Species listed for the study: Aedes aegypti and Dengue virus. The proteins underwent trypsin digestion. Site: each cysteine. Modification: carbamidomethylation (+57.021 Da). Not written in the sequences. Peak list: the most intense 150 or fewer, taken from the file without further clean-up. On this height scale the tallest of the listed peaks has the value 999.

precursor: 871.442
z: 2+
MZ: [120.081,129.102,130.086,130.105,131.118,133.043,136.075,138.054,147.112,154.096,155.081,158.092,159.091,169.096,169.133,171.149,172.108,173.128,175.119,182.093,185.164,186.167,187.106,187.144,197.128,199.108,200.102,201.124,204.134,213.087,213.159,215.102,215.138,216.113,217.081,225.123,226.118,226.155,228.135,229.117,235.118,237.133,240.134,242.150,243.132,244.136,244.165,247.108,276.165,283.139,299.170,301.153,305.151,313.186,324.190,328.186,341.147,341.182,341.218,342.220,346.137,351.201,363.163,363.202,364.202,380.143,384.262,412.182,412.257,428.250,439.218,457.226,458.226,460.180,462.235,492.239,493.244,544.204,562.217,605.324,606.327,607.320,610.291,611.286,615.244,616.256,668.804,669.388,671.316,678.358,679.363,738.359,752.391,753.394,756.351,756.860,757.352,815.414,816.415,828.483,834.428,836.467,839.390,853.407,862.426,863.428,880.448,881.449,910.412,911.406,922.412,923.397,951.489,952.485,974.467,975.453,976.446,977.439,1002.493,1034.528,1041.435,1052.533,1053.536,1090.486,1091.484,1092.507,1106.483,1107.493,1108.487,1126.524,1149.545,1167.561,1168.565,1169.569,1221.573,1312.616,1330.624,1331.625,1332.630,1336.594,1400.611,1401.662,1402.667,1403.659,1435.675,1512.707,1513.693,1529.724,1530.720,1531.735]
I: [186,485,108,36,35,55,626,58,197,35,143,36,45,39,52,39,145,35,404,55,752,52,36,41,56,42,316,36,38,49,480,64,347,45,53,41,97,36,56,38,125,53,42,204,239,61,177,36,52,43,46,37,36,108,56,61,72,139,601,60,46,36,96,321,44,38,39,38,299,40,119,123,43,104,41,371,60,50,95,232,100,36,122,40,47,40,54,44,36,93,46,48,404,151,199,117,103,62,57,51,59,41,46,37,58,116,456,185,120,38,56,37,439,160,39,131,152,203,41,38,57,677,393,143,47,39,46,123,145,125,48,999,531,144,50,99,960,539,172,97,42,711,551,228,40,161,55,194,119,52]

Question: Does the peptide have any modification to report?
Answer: No, none to report.

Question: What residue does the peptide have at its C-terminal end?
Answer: Arginine, symbol R.

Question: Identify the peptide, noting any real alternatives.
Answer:
  VIQAYDTAQFIESTR 99%

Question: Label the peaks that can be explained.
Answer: y10 (1167.561) | y11 (1330.624) | a2 (185.164) | y12 (1401.662) | y9 (1052.533) | immonium Y (136.075) | b3 (341.218) | y12 iso1 (1402.667) | y11 iso1 (1331.625) | y10 iso1 (1168.565) | b2 (213.159) | y7 (880.448) | y8 (951.489) | y1 (175.119) | y6 (752.391) | y9 iso1 (1053.536) | y4 (492.239) | IE-CO internal (215.138) | y3 (363.202) | QA internal (200.102) | b4 (412.257) | IE internal (243.132) | y5 (605.324) | y12 iso2 (1403.659) | IQ internal (242.150) | y13-H2O++ (756.351) | y13 (1529.724) | immonium F (120.081) | y7 iso1 (881.449) | y11 iso2 (1332.630) | y8 iso1 (952.485) | y6 iso1 (753.394) | QA-CO internal (172.108) | y10 iso2 (1169.569) | y13 iso1 (1530.720) | y7-NH3 (863.428) | IQA internal (313.186) | y5 iso1 (606.327) | y11-H2O (1312.616) | QAY internal (363.163) | IE internal iso1 (244.136) | b3 iso1 (342.220) | y4 iso1 (493.244) | a8 (834.428) | b8 (862.426) | b3-NH3 (324.190) | DT internal (217.081) | y13 iso2 (1531.735) | a2 iso1 (186.167) | y2 (276.165) | y10-H2O (1149.545) | y3 iso1 (364.202) | TAQ-H2O internal (283.139) | IE-H2O internal (225.123) | a4 (384.262) | YDT internal (380.143) | y9-H2O (1034.528) | TAQ internal (301.153) | y1-NH3 (158.092)